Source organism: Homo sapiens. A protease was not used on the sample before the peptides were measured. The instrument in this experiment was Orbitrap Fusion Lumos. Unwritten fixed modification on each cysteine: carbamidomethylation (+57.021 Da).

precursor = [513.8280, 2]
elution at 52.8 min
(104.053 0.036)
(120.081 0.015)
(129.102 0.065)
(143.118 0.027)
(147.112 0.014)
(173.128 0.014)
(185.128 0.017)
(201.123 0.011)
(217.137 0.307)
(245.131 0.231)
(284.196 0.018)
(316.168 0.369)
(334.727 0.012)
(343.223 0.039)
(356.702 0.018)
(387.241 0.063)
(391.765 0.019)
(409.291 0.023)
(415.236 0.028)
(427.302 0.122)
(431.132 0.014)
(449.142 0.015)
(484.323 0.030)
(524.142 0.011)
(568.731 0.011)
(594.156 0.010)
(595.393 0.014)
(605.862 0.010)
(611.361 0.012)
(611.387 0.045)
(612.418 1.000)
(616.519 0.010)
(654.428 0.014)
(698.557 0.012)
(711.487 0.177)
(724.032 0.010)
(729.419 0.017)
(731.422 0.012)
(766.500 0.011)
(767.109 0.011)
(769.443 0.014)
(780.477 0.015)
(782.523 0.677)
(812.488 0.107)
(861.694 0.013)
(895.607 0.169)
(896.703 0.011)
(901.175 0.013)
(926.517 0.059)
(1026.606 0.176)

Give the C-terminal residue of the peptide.
Lysine, written K.

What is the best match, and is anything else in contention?
1) MLAVPVRLK (99%)

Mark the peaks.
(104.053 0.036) Imm-M
(120.081 0.015) n/a
(129.102 0.065) y1-H2O
(143.118 0.027) n/a
(147.112 0.014) y1
(173.128 0.014) n/a
(185.128 0.017) internal-LA
(201.123 0.011) n/a
(217.137 0.307) a2
(245.131 0.231) b2
(284.196 0.018) internal-LAV
(316.168 0.369) b3
(334.727 0.012) n/a
(343.223 0.039) n/a
(356.702 0.018) n/a
(387.241 0.063) a4
(391.765 0.019) y7^2
(409.291 0.023) n/a
(415.236 0.028) b4
(427.302 0.122) n/a
(431.132 0.014) n/a
(449.142 0.015) n/a
(484.323 0.030) n/a
(524.142 0.011) n/a
(568.731 0.011) n/a
(594.156 0.010) n/a
(595.393 0.014) y5-NH3
(605.862 0.010) n/a
(611.361 0.012) b6
(611.387 0.045) n/a
(612.418 1.000) y5
(616.519 0.010) n/a
(654.428 0.014) n/a
(698.557 0.012) n/a
(711.487 0.177) y6
(724.032 0.010) n/a
(729.419 0.017) n/a
(731.422 0.012) n/a
(766.500 0.011) n/a
(767.109 0.011) n/a
(769.443 0.014) n/a
(780.477 0.015) n/a
(782.523 0.677) y7
(812.488 0.107) n/a
(861.694 0.013) n/a
(895.607 0.169) y8
(896.703 0.011) n/a
(901.175 0.013) n/a
(926.517 0.059) n/a
(1026.606 0.176) n/a

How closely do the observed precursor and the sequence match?
By calculation the m/z is 513.8283, which means an error of -0.5 ppm.

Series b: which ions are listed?
b2, b3, b4 and b6.

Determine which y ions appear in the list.
y1, y5, y6, y7 and y8.

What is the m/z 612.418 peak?
The annotation at m/z 612.418 is y5, which stands for the last 5 residues (PVRLK), charge 1+.